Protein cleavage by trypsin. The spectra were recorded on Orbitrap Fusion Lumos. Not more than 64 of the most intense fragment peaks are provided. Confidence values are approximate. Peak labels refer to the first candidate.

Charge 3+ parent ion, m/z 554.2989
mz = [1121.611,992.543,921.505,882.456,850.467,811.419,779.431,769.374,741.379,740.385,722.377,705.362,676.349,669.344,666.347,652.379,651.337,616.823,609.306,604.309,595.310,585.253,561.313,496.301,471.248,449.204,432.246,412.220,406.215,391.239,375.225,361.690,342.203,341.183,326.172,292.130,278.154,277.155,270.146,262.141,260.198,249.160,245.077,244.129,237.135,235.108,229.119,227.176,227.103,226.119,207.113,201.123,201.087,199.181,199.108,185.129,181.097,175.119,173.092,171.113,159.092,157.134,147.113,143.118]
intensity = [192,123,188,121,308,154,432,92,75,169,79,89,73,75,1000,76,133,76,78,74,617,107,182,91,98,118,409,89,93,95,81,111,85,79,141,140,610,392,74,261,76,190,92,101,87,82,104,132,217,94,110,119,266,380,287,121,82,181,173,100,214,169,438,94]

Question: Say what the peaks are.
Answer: 147.113 [y1 +K], 262.141 [y2 +N[Deamidated]], 375.225 [y3 +I], 432.246 [y4 +G], 595.310 [y5 +Y], 666.347 [y6 +A], 779.431 [y7 +I], 850.467 [y8 +A], 921.505 [y9 +A], 992.543 [y10 +A], 227.176 [b2 +II], 342.203 [b3 +N[Deamidated]], 471.248 [b4 +E], 669.344 [b6 +PT], 740.385 [b7 +A], 811.419 [b8 +A], 882.456 [b9 +A], 244.129 [y2-H2O], 651.337 [b6-H2O], 722.377 [b7-H2O], 199.181 [a2], 143.118 [internal GI-CO], 157.134 [internal AI-CO], 171.113 [internal GI], 173.092 [internal TA], 181.097 [internal PT-H2O], 185.129 [internal AI], 199.108 [internal PT], 201.123 [internal IN[Deamidated]-CO], 207.113 [internal AY-CO], 227.103 [internal EP], 229.119 [internal IN[Deamidated]], 235.108 [internal AY], 245.077 [internal N[Deamidated]E], 270.146 [internal PTA], 292.130 [internal AYG], 341.183 [internal PTAA], 412.220 [internal PTAAA], 449.204 [internal YGIN[Deamidated]]

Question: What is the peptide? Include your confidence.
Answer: IIN[Deamidated]EPTAAAIAYGIN[Deamidated]K [almost certain]

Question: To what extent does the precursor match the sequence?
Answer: +1.8 ppm, based on a calculated m/z of 554.2979.

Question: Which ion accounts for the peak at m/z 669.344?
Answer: The ion at m/z 669.344 is b6, corresponding to the first 6 residues (IINEPT), charge 1+.